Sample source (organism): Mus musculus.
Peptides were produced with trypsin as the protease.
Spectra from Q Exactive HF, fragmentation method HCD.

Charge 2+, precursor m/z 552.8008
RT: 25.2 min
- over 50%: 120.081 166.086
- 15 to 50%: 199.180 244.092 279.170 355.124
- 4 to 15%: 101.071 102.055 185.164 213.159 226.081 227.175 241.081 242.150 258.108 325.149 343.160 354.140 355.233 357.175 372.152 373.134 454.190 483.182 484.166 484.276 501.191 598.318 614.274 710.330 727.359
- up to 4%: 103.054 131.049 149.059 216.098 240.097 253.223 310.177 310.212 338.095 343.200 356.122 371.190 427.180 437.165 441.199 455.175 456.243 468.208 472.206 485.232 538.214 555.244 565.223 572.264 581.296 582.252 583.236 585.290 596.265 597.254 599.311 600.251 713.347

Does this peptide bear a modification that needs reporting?
No, none.

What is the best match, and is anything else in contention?
* LIQENEVLF	99%

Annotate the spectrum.
166.086 y1; 279.170 y2; 227.175 b2; 355.233 b3; 484.276 b4; 598.318 b5; 727.359 b6; 581.296 b5-NH3; 710.330 b6-NH3; 199.180 a2; 185.164 int. VL-CO; 213.159 int. VL; 216.098 int. EN-CO; 226.081 int. EN-H2O; 240.097 int. QE-H2O; 242.150 int. IQ; 244.092 int. EN; 258.108 int. QE; 325.149 int. NEV-H2O; 343.160 int. NEV; 354.140 int. QEN-H2O; 355.124 int. ENE-H2O; 371.190 int. IQE; 372.152 int. QEN; 373.134 int. ENE; 456.243 int. NEVL; 472.206 int. ENEV; 485.232 int. IQEN; 501.191 int. QENE; 101.071 Q immonium; 102.055 E immonium; 120.081 F immonium

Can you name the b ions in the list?
b2, b3, b4, b5 and b6.

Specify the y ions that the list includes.
y1 and y2.

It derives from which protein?
NACHT, LRR and PYD domains-containing protein 3 (Nlrp3, Q8R4B8), residues 394 to 402.

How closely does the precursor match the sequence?
The expected m/z is 552.8004, making the error +0.7 ppm.